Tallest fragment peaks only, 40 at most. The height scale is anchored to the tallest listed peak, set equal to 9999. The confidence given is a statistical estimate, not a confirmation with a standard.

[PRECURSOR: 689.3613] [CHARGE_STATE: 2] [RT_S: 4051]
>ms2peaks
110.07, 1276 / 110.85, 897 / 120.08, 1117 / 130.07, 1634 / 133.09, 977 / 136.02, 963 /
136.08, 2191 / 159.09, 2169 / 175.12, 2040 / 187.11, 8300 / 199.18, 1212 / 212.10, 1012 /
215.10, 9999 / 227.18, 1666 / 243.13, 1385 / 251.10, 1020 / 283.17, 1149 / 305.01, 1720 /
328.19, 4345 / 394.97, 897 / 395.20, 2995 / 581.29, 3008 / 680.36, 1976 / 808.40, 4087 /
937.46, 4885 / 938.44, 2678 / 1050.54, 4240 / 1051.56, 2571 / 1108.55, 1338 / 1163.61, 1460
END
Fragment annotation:
  136.08 immonium Y
  159.09 immonium W
  175.12 y1
  187.11 a2
  199.18 internal-LL-CO
  215.10 b2
  227.18 internal-LL
  243.13 internal-LE
  328.19 b3
  395.20 y3
  581.29 y4
  680.36 y5
  808.40 y6
  937.46 y7
  1050.54 y8
  1163.61 y9
Top hit: DVLLEQVWGYR (prob. 99%)
PTMs: none
Calculated mass: 1376.7089 Da
Share of listed intensity explained: 74%
Bonds covered: 8 of 10
Taxon: Mycobacterium tuberculosis
Observed mass: 1376.708 Da

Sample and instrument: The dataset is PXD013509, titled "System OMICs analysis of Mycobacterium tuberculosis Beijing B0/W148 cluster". Sampled organism(s): Mycobacterium tuberculosis. The sample: material: cells; medium: Middlebrook 7H9 with OADC; extract: whole-cell lysate, in-gel trypsin digest. Proteins were cut into peptides with trypsin. Source instrument: Q Exactive.